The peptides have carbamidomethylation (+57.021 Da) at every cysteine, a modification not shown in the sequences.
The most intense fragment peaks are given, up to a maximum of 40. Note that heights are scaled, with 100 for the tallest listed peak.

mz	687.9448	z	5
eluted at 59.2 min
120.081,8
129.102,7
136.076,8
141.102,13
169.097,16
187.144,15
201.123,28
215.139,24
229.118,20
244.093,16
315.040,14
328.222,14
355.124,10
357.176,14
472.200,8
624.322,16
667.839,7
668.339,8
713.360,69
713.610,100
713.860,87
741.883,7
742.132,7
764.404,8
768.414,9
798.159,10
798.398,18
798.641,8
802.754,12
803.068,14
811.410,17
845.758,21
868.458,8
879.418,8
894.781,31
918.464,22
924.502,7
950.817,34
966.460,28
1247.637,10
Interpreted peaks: 764.404 [y20+++], 802.754 [y21+++ +D], 845.758 [y22+++ +E], 894.781 [y23+++ +F], 918.464 [y24+++ +A], 950.817 [y25+++ +P], 229.118 [b2 +VE], 357.176 [b3 +Q], 472.200 [b4 +D], 129.102 [y1-H2O], 201.123 [a2], 120.081 [F immonium], 136.076 [Y immonium]
Assignment: VEQDLPAFEDLEGAARALMRLQDVYMLNVK with an M+1 precursor (prob. 40%) or VEQDLPAFEDLEGAARALMRLQ[Deamidated]DVYMLNVK (prob. 25%) or VEQDLPAFEDLEGAARALMRLQDVYMLN[Deamidated]VK (prob. 25%)
From protein: Prolyl 4-hydroxylase subunit alpha-3 (P4HA3, Q7Z4N8)
Observed mass: 3434.688 Da (M+1 peak)

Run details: The sample comes from Homo sapiens. For digestion, trypsin was used. Precursors were fragmented using HCD.